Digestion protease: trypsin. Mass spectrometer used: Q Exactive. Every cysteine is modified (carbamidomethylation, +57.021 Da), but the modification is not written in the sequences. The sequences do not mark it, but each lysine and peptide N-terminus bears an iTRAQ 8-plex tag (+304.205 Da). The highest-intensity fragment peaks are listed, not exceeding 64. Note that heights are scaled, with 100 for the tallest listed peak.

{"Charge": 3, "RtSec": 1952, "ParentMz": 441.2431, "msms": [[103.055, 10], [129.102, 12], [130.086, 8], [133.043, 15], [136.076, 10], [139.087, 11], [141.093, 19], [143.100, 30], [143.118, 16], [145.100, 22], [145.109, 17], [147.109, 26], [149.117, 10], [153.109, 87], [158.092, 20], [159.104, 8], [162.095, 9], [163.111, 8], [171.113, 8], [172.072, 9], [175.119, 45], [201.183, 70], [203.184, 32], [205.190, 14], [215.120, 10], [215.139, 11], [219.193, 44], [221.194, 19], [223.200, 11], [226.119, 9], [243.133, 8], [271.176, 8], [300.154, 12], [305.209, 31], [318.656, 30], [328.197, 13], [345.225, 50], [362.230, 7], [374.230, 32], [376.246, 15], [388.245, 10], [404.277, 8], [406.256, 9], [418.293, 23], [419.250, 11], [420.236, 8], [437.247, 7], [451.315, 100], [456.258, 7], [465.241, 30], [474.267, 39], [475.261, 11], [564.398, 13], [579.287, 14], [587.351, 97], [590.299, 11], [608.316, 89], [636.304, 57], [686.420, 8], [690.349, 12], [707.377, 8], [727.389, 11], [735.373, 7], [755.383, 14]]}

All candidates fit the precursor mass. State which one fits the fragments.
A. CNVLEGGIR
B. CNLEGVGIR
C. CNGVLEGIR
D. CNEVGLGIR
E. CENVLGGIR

C. Matched b and y ions stand at 4 for A, 4 for B, 9 for C, 4 for D and 3 for E.

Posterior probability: 99%
Fragment matches: 133.043 [C(cam) immonium], 158.092 [y1-17], 175.119 [y1], 271.176 [y2-17], 300.154 [int(LEG)], 328.197 [y3-17], 345.225 [y3], 420.236 [y8-18(2+)], 437.247 [a1], 456.258 [y4-18], 465.241 [b1], 474.267 [y4], 579.287 [b2], 587.351 [y5], 608.316 [a3], 636.304 [b3], 686.420 [y6], 707.377 [a4], 735.373 [b4]